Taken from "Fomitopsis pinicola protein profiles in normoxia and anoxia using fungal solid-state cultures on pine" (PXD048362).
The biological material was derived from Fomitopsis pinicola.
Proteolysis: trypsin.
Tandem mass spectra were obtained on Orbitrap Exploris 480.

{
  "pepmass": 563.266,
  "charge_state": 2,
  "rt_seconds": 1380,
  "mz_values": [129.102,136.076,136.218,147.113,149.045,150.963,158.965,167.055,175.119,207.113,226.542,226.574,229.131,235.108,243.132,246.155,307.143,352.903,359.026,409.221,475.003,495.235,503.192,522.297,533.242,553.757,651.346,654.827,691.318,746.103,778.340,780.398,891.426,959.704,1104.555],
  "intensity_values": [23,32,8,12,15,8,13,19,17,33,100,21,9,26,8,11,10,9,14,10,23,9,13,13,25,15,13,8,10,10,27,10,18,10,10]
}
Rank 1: AYLSGTPEC[Carbamidomethyl]K
Assignment confidence: secure, 99%
PTMs: carbamidomethylation on C9
Theoretical neutral mass: 1124.5172 Da
Matched intensity: 35%
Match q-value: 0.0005
Residues whose order the peaks leave open: A1-Y2, G5-T6, P7-E8
Peak annotations: 147.113 (y1) | 307.143 (y2) | 533.242 (y4) | 691.318 (y6) | 778.340 (y7) | 891.426 (y8) | 235.108 (b2) | 129.102 (y1-H2O) | 207.113 (a2) | 136.076 (imm. Y)